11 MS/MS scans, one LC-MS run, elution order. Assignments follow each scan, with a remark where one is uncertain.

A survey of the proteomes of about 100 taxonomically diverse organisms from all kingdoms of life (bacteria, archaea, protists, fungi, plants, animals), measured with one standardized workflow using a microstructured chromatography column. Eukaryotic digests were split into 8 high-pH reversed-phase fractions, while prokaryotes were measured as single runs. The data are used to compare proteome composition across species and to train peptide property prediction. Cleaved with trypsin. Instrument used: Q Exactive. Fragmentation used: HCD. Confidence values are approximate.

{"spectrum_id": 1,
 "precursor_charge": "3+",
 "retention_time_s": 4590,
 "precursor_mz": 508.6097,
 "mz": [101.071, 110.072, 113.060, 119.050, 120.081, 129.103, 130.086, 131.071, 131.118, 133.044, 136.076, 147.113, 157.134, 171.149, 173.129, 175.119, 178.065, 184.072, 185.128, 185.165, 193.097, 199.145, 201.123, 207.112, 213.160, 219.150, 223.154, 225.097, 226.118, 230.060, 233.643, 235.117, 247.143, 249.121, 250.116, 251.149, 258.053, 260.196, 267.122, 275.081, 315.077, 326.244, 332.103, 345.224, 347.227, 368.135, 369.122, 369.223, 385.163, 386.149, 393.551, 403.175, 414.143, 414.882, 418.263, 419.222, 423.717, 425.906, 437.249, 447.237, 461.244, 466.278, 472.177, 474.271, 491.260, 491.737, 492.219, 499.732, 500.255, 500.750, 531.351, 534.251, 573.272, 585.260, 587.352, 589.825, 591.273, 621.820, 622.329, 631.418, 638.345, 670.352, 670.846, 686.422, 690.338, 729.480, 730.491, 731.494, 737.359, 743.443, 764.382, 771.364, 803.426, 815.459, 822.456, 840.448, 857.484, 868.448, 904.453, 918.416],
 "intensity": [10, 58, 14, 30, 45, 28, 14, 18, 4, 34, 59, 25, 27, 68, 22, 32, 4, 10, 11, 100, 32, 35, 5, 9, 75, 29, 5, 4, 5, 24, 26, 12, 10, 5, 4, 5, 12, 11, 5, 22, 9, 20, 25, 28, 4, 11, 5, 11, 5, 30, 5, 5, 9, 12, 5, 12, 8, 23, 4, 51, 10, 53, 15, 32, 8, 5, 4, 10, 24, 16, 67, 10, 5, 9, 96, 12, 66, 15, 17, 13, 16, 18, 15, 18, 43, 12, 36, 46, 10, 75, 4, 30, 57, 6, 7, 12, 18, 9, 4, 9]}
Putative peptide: ALPPQLGPM(ox)HPPPR
Confidence in the match: tentative
Labelled peaks: 101.071 [immonium Q], 110.072 [immonium H], 157.134 [a2+], 175.119 [y1+], 185.128 [b2+], 233.643 [y4++], 369.223 [y3+], 447.237 [y12+++], 466.278 [y4+], 500.750 [y9-NH3++], 589.825 [y11-CH4SO++], 621.820 [y11++], 670.352 [y12++], 840.448 [y8-CH4SO+], 857.484 [b9-CH4SO+], 904.453 [y8+]

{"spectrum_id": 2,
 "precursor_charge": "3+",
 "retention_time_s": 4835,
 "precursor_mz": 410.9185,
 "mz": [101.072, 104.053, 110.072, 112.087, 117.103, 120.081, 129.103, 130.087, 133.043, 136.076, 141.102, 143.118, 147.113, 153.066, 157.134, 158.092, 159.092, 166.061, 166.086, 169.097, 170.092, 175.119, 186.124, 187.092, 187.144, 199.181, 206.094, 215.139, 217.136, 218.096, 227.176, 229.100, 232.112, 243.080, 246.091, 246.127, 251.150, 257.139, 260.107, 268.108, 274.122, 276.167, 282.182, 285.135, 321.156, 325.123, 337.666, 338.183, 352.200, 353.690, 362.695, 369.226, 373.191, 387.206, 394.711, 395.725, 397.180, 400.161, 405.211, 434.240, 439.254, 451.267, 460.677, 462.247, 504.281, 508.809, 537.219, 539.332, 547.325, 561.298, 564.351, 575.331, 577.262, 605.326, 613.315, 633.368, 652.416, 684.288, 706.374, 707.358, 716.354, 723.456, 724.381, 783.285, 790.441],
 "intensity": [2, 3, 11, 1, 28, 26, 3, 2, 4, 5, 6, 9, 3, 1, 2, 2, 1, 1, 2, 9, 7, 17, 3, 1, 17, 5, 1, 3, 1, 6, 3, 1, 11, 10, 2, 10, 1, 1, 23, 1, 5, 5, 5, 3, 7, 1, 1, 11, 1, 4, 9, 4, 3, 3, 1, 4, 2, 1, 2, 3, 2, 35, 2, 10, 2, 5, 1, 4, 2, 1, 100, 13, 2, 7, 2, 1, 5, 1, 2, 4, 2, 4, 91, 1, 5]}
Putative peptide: TLLIK(cam)TVETR
Confidence in the match: tentative
Labelled peaks: 112.087 [immonium R-NH3], 158.092 [y1-NH3+], 175.119 [y1+], 187.144 [a2+], 215.139 [b2+], 276.167 [y2+], 395.725 [y6++], 405.211 [y3+], 504.281 [y4+], 508.809 [y8++], 605.326 [y5+], 790.441 [y6+]

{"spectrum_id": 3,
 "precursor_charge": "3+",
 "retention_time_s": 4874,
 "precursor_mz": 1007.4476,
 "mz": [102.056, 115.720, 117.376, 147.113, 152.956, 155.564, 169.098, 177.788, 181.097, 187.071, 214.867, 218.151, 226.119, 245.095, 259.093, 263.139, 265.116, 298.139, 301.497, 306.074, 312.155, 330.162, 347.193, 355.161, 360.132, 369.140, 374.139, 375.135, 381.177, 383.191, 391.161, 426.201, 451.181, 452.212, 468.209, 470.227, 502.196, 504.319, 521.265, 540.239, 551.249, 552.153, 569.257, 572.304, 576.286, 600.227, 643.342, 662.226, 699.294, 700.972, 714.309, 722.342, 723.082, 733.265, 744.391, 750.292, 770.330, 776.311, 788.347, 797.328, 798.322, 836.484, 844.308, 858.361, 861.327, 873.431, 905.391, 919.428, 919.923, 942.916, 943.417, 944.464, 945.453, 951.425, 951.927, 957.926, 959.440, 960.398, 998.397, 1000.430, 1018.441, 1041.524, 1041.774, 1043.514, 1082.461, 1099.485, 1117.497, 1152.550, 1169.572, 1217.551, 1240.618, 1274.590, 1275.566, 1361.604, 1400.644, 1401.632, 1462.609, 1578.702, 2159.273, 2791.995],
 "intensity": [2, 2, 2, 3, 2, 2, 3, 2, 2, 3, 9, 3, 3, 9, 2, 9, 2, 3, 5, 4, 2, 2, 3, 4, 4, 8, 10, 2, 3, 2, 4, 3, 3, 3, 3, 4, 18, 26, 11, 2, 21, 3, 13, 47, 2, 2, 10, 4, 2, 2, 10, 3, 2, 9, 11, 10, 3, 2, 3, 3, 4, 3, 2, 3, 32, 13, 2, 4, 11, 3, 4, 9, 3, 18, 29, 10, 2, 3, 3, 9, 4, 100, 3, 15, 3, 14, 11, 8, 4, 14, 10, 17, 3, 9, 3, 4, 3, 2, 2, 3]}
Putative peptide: ELSASANDTEVPM(ox)EQC(cam)AQPAETAPQEAK as its M+2 isotope
Confidence in the match: confident
Mods: oxidation on M13 and carbamidomethylation on C16
Protein match: Chromodomain-helicase-DNA-binding protein 4 (CHD4, A0A8V0ZGB8)
Labelled peaks: 102.056 [a1+], 147.113 [y1+], 169.098 [int. PA], 218.151 [y2+], 226.119 [int. QP], 245.095 [int. PM(ox)], 298.139 [int. PAE], 312.155 [b3-H2O+], 330.162 [b3+], 347.193 [y3+], 355.161 [int. PQE], 360.132 [int. QC(cam)A], 374.139 [int. PM(ox)E], 383.191 [b4-H2O+], 426.201 [int. QPAE], 470.227 [b5-H2O+], 502.196 [int. PM(ox)EQ], 521.265 [y10++], 572.304 [y5+], 576.286 [y11-H2O++], 643.342 [y6+], 662.226 [int. PM(ox)EQC(cam)], 733.265 [int. PM(ox)EQC(cam)A], 744.391 [y7+], 770.330 [b8-H2O+], 788.347 [b8+], 873.431 [y8+], 919.428 [y17-CH4SO++], 919.923 [y17-CH4SO++ isotope], 942.916 [y17-NH3++], 943.417 [y17-NH3++ isotope], 944.464 [y9+], 951.425 [y17++], 951.927 [y17++ isotope], 1000.430 [b10-H2O+], 1018.441 [b10+], 1041.524 [y10+], 1099.485 [b11-H2O+], 1117.497 [b11+], 1152.550 [y11-NH3+], 1169.572 [y11+], 1240.618 [y12+], 1361.604 [b13+], 1400.644 [y13+]

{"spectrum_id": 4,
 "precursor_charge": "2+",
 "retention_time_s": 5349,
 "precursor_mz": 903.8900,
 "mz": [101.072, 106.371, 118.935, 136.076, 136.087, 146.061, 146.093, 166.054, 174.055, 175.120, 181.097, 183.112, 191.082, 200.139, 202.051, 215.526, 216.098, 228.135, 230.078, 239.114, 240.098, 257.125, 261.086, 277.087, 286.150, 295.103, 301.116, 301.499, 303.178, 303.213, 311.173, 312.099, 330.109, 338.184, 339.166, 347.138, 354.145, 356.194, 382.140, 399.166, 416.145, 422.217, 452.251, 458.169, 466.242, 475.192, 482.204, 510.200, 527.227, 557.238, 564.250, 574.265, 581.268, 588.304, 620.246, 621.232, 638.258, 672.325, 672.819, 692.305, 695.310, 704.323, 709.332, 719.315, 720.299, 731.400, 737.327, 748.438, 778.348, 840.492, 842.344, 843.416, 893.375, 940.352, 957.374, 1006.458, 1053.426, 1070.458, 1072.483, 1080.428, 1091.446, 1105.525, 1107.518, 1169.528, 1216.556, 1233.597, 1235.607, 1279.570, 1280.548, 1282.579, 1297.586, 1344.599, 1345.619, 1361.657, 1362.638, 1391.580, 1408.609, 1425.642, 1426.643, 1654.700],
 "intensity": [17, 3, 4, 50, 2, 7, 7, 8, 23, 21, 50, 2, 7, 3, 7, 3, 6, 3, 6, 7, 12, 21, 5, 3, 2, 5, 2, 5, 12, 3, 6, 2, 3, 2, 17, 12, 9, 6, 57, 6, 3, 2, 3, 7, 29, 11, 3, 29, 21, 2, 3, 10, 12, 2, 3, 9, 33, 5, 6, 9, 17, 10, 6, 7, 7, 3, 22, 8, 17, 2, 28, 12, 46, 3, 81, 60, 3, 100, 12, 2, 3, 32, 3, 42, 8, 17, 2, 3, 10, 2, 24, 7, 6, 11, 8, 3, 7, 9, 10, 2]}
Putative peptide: YW(diox)QQVIDM(ox)NDYQR
Confidence in the match: fairly confident
Mods: dioxidation on W2 and oxidation on M8
Mass error: -1.4 ppm
Labelled peaks: 101.072 [immonium Q], 136.076 [immonium Y], 175.120 [y1+], 200.139 [int. QV-CO], 228.135 [int. QV], 230.078 [int. ND], 257.125 [int. QQ], 286.150 [y2-NH3+], 303.178 [y2+], 347.138 [int. W(diox)Q], 354.145 [a2+], 356.194 [int. QQV], 382.140 [b2+], 466.242 [y3+], 475.192 [int. W(diox)QQ], 482.204 [a3+], 510.200 [b3+], 574.265 [int. W(diox)QQV], 581.268 [y4+], 620.246 [b4-H2O+], 621.232 [b4-NH3+], 638.258 [b4+], 695.310 [y5+], 704.323 [y11-H2O++], 709.332 [a5+], 719.315 [b5-H2O+], 720.299 [b5-NH3+], 737.327 [b5+], 778.348 [y6-CH4SO+], 842.344 [y6+], 893.375 [y7-CH4SO+], 940.352 [y7-NH3+], 957.374 [y7+], 1006.458 [y8-CH4SO+], 1053.426 [y8-NH3+], 1070.458 [y8+], 1105.525 [y9-CH4SO+], 1169.528 [y9+], 1279.570 [y10-H2O+], 1280.548 [y10-NH3+], 1297.586 [y10+], 1408.609 [y11-NH3+], 1425.642 [y11+], 1426.643 [y11+ isotope]

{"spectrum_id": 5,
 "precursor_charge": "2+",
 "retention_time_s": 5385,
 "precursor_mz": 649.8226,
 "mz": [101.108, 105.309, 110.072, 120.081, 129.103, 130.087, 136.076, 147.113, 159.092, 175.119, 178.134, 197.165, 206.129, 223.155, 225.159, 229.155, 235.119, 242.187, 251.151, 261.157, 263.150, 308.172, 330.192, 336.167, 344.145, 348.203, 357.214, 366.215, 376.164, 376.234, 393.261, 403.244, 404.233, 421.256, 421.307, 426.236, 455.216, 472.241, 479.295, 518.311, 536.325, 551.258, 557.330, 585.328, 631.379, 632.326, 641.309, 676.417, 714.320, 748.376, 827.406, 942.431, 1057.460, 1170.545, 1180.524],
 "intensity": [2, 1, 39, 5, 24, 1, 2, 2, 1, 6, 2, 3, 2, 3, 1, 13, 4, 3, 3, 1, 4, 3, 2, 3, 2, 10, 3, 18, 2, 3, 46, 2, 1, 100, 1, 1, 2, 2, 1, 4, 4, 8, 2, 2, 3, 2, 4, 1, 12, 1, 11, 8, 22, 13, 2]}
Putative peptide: KLDDLYGTW(diox)R
Confidence in the match: fairly confident
Mods: dioxidation on W9
Mass error: +0.3 ppm
Labelled peaks: 101.108 [a1+], 136.076 [immonium Y], 159.092 [immonium W], 175.119 [y1+], 225.159 [b2-NH3+], 242.187 [b2+], 344.145 [int. LDD], 357.214 [b3+], 376.164 [y2-NH3+], 455.216 [b4-NH3+], 472.241 [b4+], 551.258 [y4+], 557.330 [a5+], 585.328 [b5+], 641.309 [p-NH3++], 714.320 [y5+], 827.406 [y6+], 942.431 [y7+], 1057.460 [y8+], 1170.545 [y9+]

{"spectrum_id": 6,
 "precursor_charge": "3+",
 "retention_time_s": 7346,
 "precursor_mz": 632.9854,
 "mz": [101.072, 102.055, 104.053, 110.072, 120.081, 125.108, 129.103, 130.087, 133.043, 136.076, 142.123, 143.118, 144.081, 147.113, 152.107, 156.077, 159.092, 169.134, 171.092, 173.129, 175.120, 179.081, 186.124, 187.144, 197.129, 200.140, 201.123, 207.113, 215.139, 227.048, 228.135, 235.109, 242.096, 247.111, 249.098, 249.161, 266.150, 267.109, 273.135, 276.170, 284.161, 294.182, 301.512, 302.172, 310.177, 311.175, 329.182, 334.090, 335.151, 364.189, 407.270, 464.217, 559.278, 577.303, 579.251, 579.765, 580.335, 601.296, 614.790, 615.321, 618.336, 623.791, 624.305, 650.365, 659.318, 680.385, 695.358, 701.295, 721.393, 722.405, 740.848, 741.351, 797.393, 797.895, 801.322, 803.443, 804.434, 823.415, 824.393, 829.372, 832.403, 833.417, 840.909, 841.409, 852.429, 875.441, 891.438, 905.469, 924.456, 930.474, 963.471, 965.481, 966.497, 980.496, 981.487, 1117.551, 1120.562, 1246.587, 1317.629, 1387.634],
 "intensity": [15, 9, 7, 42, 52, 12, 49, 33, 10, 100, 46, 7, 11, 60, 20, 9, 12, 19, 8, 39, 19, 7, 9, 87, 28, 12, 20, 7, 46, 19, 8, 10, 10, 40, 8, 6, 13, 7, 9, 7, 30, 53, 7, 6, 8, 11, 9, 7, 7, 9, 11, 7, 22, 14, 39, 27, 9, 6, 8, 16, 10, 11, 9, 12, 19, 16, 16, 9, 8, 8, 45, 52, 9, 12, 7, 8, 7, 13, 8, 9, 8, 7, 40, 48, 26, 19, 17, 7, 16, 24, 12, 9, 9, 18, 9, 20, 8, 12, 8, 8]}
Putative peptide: LTSIYAEHQGDC(cam)LLFK as its M+2 isotope
Confidence in the match: confident
Mods: carbamidomethylation on C12
Protein match: Mitotic spindle assembly checkpoint protein MAD1 (MAD1L1, A0A8V0ZC99)
Labelled peaks: 101.072 [immonium Q], 102.055 [immonium E], 110.072 [immonium H], 120.081 [immonium F], 129.103 [y1-H2O+], 130.087 [y1-NH3+], 133.043 [immonium C(cam)], 136.076 [immonium Y], 147.113 [y1+], 173.129 [int. SI-CO], 187.144 [a2+], 197.129 [b2-H2O+], 201.123 [int. SI], 207.113 [int. YA-CO], 215.139 [b2+], 235.109 [int. YA], 249.098 [int. EH-H2O], 267.109 [int. EH], 276.170 [y2-H2O+], 284.161 [b3-H2O+], 294.182 [y2+], 302.172 [b3+], 364.189 [int. SIY], 407.270 [y3+], 559.278 [y9++], 614.790 [y10-H2O++], 659.318 [y11++], 680.385 [y5+], 740.848 [y12++], 741.351 [y12++ isotope], 797.393 [y13++], 797.895 [y13++ isotope], 840.909 [y14++], 841.409 [y14++ isotope], 852.429 [y7+], 891.438 [y15++], 963.471 [y8-NH3+], 980.496 [y8+], 1117.551 [y9+], 1246.587 [y10+], 1317.629 [y11+]

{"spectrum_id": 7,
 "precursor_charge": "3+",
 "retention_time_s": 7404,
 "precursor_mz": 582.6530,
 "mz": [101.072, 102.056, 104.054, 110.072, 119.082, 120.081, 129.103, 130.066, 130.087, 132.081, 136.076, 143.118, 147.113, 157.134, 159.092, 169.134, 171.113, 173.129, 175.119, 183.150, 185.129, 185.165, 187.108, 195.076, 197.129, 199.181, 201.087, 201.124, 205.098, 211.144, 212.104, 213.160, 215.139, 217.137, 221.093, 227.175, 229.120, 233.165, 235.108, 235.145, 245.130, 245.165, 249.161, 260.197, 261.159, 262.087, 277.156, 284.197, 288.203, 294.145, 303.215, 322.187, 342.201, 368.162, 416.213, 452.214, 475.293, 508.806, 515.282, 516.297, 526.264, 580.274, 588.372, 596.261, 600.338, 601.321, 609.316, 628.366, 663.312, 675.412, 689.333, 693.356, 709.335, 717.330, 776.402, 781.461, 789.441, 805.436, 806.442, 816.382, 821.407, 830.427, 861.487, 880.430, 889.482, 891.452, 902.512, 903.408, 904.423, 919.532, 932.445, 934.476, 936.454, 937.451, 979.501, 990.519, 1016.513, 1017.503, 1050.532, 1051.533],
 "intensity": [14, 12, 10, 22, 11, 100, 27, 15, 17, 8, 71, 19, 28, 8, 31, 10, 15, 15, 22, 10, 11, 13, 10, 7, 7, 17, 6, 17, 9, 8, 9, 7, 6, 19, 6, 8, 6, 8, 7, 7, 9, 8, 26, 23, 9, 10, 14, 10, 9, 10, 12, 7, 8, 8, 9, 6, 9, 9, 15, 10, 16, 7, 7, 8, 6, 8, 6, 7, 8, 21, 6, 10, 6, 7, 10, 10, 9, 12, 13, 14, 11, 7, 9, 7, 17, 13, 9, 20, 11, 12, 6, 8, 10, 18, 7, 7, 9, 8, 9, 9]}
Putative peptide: TK(cam)EVIQEWSLTNIK
Confidence in the match: doubtful
Alternative assignments: (cam)-TKEVIQEWSLTNIK (doubtful)
The site of the modification is ambiguous.
Labelled peaks (top candidate): 101.072 [immonium Q], 102.056 [immonium E], 129.103 [y1-H2O+], 130.087 [y1-NH3+], 147.113 [y1+], 159.092 [immonium W], 260.197 [y2+], 416.213 [b3+], 475.293 [y4+], 515.282 [b4+], 588.372 [y5+], 628.366 [b5+], 675.412 [y6+], 861.487 [y7+], 990.519 [y8+]

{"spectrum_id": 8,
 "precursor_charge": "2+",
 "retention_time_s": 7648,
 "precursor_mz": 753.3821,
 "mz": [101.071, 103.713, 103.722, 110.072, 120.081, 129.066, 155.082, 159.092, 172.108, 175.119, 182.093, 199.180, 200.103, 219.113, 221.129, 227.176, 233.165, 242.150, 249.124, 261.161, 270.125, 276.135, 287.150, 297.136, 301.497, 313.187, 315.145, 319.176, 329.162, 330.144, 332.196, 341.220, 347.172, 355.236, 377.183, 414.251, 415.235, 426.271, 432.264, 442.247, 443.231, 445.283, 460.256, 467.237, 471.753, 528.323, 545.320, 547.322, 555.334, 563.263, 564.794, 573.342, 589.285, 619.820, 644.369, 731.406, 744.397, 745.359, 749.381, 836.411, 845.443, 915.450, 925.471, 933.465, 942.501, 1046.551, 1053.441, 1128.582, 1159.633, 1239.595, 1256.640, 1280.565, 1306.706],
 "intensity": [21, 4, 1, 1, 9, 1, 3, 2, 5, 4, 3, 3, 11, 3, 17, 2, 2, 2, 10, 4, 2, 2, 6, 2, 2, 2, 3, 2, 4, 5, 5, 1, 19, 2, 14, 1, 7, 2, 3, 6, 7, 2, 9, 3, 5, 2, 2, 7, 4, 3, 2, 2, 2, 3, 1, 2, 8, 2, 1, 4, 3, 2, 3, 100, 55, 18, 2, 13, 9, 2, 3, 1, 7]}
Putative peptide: TFQWPNSVEIQR as its M+1 isotope
Confidence in the match: confident
Mods: none
Protein match: Dol-P-Glc:Glc(2)Man(9)GlcNAc(2)-PP-Dol alpha-1,2-glucosyltransferase (ALG10, A0A8V0XWN9)
Labelled peaks: 101.071 [immonium Q], 120.081 [immonium F], 159.092 [immonium W], 175.119 [y1+], 221.129 [a2+], 249.124 [b2+], 377.183 [b3+], 471.753 [y8++], 563.263 [b4+], 564.794 [y9++], 619.820 [y10-H2O++], 644.369 [y5+], 731.406 [y6+], 845.443 [y7+], 925.471 [y8-NH3+], 942.501 [y8+], 1128.582 [y9+], 1256.640 [y10+]

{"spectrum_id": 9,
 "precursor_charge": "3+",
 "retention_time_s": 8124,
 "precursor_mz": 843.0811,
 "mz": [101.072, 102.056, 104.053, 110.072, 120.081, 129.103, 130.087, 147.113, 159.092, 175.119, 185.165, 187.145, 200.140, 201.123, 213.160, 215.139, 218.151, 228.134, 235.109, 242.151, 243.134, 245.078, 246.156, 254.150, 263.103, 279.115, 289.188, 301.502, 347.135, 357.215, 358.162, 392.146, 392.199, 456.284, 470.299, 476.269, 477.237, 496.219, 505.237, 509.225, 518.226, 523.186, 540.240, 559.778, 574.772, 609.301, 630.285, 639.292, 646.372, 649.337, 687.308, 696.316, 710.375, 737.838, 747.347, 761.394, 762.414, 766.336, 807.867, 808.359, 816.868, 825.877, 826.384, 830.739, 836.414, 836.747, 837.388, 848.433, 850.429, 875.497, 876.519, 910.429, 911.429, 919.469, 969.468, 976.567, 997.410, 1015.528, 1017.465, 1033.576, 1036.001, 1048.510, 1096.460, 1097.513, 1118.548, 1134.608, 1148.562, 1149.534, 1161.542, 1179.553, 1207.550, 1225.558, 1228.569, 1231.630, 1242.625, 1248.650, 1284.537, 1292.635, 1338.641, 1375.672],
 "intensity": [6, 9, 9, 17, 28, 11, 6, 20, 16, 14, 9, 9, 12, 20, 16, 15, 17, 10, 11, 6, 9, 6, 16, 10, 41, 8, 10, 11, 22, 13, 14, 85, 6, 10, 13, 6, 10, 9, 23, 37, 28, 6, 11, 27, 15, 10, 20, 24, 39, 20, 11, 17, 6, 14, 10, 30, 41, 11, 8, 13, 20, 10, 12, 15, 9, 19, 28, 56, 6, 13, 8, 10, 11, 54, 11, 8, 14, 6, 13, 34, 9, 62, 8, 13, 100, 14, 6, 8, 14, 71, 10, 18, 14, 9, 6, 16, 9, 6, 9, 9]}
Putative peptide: ETGAHLSSHDLENTGTILC(cam)SLAAK as its M+2 isotope
Confidence in the match: confident
Mods: carbamidomethylation on C19
Protein match: 60 kDa lysophospholipase (ASPG, A0A8V0YWN3)
Labelled peaks: 102.056 [a1+], 110.072 [immonium H], 129.103 [y1-H2O+], 130.087 [y1-NH3+], 147.113 [y1+], 200.140 [y2-H2O+], 201.123 [y2-NH3+], 218.151 [y2+], 289.188 [y3+], 358.162 [int. DLE], 496.219 [b5+], 509.225 [b10-H2O++], 518.226 [b10++], 574.772 [b11++], 609.301 [b6+], 630.285 [b12-H2O++], 639.292 [b12++], 649.337 [y6+], 687.308 [b13-H2O++], 696.316 [b13++], 737.838 [b14-H2O++], 762.414 [y7+], 766.336 [b15-H2O++], 816.868 [b16-H2O++], 825.877 [b16++], 826.384 [b16++ isotope], 836.414 [p-H2O+++], 836.747 [p-NH3+++], 875.497 [y8+], 976.567 [y9+], 1015.528 [y19++], 1033.576 [y10+], 1134.608 [y11+], 1231.630 [y12-NH3+], 1248.650 [y12+]

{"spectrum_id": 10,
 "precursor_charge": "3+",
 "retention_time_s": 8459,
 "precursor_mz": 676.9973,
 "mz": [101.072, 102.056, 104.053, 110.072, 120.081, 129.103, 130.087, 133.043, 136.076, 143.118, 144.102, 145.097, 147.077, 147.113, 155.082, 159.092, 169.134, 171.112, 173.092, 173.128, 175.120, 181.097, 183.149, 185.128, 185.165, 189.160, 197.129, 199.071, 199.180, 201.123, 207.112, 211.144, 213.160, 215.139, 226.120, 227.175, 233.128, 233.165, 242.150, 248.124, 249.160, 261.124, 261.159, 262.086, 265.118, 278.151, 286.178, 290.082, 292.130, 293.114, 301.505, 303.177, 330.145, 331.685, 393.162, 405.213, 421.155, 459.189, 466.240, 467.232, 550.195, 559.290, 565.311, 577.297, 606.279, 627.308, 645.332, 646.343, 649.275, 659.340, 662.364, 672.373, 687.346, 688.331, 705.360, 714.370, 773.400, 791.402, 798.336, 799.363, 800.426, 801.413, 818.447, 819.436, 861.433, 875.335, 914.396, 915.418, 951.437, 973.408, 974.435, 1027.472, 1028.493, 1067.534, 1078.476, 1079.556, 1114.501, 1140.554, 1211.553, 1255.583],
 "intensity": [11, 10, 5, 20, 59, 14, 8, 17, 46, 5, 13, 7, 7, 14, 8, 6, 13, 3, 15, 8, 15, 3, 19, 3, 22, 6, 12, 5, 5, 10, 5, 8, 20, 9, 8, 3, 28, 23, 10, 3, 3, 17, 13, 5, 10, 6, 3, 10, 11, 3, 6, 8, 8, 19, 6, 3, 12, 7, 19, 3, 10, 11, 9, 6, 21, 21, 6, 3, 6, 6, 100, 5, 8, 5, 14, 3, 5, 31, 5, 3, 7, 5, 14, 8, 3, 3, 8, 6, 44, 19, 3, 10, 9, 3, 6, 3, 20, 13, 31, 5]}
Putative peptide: TALQSGFLPYC(cam)EPVYQR
Confidence in the match: confident
Mods: carbamidomethylation on C11
Mass error: -3.7 ppm
Labelled peaks: 101.072 [immonium Q], 102.056 [immonium E], 120.081 [immonium F], 133.043 [immonium C(cam)], 136.076 [immonium Y], 145.097 [a2+], 155.082 [b2-H2O+], 169.134 [int. PV-CO], 173.092 [b2+], 175.120 [y1+], 183.149 [int. LP-CO], 185.128 [int. AL], 197.129 [int. PV], 211.144 [int. LP], 233.128 [int. PY-CO], 233.165 [int. FL-CO], 242.150 [int. LQ], 261.124 [int. PY], 261.159 [int. FL], 262.086 [int. C(cam)E-CO], 286.178 [b3+], 290.082 [int. C(cam)E], 292.130 [int. YQ], 303.177 [y2+], 331.685 [y5++], 405.213 [int. SGFL], 421.155 [int. PYC(cam)], 466.240 [y3+], 550.195 [int. PYC(cam)E], 565.311 [y4+], 606.279 [y9++], 645.332 [y5-NH3+], 662.364 [y5+], 687.346 [b7-H2O+], 688.331 [b7-NH3+], 705.360 [b7+], 773.400 [y6-H2O+], 791.402 [y6+], 800.426 [b8-H2O+], 801.413 [b8-NH3+], 818.447 [b8+], 951.437 [y7+], 1114.501 [y8+], 1211.553 [y9+]

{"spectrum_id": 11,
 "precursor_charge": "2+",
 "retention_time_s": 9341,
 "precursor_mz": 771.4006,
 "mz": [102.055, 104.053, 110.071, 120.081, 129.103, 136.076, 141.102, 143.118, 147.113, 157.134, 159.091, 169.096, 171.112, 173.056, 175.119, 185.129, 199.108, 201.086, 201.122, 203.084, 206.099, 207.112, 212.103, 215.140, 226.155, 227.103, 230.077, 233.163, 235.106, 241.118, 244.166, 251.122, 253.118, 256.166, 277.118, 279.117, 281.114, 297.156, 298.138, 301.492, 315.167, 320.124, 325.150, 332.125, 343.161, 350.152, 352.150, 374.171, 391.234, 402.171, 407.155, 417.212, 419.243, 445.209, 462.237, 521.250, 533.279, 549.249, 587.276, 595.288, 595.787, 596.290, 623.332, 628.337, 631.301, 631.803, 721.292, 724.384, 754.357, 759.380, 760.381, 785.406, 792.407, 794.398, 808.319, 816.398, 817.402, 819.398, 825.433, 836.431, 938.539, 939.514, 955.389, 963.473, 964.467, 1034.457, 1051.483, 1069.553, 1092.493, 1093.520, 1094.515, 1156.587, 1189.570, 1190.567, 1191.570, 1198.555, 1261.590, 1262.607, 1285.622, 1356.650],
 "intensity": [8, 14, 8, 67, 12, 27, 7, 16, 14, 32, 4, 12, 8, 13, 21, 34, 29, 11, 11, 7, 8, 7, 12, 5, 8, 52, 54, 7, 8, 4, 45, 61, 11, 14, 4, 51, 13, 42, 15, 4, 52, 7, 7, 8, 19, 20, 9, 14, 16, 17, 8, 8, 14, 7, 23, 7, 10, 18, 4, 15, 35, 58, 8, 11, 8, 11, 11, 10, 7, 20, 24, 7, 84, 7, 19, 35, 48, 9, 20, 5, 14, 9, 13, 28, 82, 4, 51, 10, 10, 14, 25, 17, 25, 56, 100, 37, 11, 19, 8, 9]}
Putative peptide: ALAESMLTTSEFLK as its M+1 isotope
Confidence in the match: fairly confident
Mods: none
Labelled peaks: 102.055 [immonium E], 104.053 [immonium M], 120.081 [immonium F], 129.103 [y1-H2O+], 147.113 [y1+], 157.134 [a2+], 185.129 [b2+], 256.166 [b3+], 623.332 [y5+], 724.384 [y6+], 817.402 [b8+], 825.433 [y7+], 1069.553 [y9+], 1156.587 [y10+], 1285.622 [y11+], 1356.650 [y12+]